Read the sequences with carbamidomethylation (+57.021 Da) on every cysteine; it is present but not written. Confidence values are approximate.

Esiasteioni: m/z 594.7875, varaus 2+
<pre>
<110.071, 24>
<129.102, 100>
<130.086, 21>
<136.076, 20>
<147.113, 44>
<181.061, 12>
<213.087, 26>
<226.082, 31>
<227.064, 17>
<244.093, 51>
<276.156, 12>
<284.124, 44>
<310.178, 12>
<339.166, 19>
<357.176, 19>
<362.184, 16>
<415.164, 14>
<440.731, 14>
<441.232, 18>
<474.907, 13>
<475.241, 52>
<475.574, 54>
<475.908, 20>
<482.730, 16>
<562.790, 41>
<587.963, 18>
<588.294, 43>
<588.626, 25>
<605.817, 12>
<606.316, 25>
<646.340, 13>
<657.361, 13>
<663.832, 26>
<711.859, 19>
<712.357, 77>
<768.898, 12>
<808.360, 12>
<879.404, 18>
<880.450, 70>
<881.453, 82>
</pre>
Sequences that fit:
* (pyro)-QIHEM(ox)VAAYK | 99%
Mods: cyclisation to pyroglutamate on the N-terminus and oxidation on M5 | Elemental formula: C53H81N13O16S | Monoisotopic mass: 1187.5645 Da | Precursor mass error: -3.4 ppm | Measured neutral mass: 1187.560 Da | Residues the ladder does not order: Q1-I2, E4-A7
Assignments: y1 +K (147.113) | y2 +Y (310.178) | y8²⁺ (482.730) | b3 +(pyro)-QIH (362.184) | b7 (808.360) | b8 +A (879.404) | y1-H2O (129.102) | y1-NH3 (130.086) | precursor-CH4SO²⁺ (562.790) | imm. H (110.071) | imm. Y (136.076)

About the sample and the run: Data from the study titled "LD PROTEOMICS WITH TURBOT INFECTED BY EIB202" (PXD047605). The sample originates from Scophthalmus maximus. The sample: material: liver lipid droplets; time: 48 hours post-injection; treatment: PBS injection (control). Enzyme: trypsin. Spectra from Q Exactive HF, fragmentation method HCD.